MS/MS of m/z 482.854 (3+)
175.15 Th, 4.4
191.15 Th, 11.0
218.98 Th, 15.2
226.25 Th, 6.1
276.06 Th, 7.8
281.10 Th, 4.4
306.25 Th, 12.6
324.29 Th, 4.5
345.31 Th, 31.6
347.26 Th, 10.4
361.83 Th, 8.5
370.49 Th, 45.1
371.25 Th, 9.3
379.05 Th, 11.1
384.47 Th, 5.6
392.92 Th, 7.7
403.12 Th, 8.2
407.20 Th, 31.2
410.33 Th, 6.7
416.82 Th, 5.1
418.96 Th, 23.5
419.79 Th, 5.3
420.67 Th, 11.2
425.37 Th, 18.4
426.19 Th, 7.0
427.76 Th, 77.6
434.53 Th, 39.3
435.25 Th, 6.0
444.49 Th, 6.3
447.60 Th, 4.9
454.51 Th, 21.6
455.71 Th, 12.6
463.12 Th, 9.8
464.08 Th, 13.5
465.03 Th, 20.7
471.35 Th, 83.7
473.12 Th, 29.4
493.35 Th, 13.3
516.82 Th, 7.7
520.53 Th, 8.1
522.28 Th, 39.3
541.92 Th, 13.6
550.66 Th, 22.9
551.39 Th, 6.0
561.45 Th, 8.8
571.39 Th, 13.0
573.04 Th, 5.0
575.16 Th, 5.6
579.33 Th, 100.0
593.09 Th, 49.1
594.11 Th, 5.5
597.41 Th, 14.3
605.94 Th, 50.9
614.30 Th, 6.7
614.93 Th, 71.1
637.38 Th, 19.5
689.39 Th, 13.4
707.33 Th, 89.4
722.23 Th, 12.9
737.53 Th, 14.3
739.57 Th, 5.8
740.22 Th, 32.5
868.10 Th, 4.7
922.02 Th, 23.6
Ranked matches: {"SMQDMM[+15.9949]QGDTMR": "good"}
Chemical formula: C53H91N17O22S4; Share of listed intensity explained: 58%; Cleavages seen: 10 of 11; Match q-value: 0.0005; Protein match: Major ampullate spidroin 3C variant 1 (MaSp3C1, A0A8X6USJ2); Residues: 23-34; Specificity: one end was not made by the enzyme
Annotation: 175.15 is y1, 306.25 is y2, 407.20 is y3, 522.28 is y4, 579.33 is y5, 707.33 is y6, 427.76 is y7++, 493.35 is y8++, 550.66 is y9++, 614.93 is y10++, 218.98 is b2, 347.26 is b3, 593.09 is b5, 740.22 is b6, 370.49 is b6++, 868.10 is b7, 434.53 is b7++, 463.12 is b8++, 520.53 is b9++, 571.39 is b10++, 541.92 is y9-H2O++, 575.16 is b5-H2O, 722.23 is b6-H2O, 361.83 is b6-H2O++, 191.15 is a2, 594.11 is b5 iso1

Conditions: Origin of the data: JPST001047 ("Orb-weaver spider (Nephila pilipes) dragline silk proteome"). Organism(s): Nephila pilipes. Experimental condition: material: dragline silk. Protease used: trypsin. Spectra from LTQ Orbitrap. Fragment masses are of low resolution, good to about 0.5 m/z.